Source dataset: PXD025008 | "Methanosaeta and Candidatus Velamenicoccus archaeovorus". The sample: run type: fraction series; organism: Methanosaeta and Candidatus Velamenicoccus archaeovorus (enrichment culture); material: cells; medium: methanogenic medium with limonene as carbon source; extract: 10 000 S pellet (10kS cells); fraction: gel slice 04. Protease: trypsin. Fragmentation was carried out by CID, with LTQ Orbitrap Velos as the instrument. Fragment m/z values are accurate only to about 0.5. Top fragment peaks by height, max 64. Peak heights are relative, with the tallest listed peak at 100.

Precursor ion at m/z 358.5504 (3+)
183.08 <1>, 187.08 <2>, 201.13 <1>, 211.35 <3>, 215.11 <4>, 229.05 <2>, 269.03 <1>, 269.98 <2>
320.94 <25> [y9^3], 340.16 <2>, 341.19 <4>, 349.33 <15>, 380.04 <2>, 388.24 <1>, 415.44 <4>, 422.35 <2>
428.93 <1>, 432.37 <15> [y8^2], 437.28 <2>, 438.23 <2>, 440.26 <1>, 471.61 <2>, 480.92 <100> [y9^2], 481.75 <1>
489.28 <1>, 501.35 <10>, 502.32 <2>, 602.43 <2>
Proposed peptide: IPGLAAEFKK (0.90)
Calculated mass: 1072.6281 Da
Error: +1.2 ppm
Explained intensity: 67%
Cleavages seen: 2 of 9
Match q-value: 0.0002